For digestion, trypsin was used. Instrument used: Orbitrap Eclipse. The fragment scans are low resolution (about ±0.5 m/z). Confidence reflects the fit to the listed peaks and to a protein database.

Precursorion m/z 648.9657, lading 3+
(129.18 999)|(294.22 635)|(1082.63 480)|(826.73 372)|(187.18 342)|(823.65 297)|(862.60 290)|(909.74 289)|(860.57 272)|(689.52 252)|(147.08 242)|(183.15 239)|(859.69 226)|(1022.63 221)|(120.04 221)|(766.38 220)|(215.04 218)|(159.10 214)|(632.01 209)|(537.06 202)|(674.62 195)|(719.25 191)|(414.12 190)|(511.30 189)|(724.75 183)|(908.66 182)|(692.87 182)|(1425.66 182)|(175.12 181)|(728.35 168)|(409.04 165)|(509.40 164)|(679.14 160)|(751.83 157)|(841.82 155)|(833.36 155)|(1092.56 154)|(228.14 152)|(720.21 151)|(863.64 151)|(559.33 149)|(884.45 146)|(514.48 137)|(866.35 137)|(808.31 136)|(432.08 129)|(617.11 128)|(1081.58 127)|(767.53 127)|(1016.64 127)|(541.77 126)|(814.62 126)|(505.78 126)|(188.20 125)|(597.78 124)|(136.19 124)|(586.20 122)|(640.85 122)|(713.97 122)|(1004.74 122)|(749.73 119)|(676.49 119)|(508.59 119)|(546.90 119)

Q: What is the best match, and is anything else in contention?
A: KVADFYEAHC(cam)TDVDFK
Reliability: 0.99
Also possible: none close

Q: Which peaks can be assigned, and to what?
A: y1-18 (129.18) | y2 (294.22) | b14(2+) (826.73) | y1 (147.08) | y14(2+) (859.69) | Imm-F (120.04) | y12(2+) (766.38) | b12(2+) (719.25) | b4 (414.12) | y8(2+) or y12(3+) (511.30) | y11(2+) (692.87) | y3 (409.04) | y9 (1092.56) | b2 (228.14) | y7 (884.45) | y7-18 (866.35) | Imm-Y (136.19) | y9(2+) (546.90)

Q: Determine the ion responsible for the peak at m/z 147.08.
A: The peak at m/z 147.08 is assigned to y1, which represents the last residue (K), charge 1+.

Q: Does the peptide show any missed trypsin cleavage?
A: The peptide has 1, after K1.

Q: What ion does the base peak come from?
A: mz=129.18; ion=y1-18; description=the last residue (K), charge 1+ after loss of water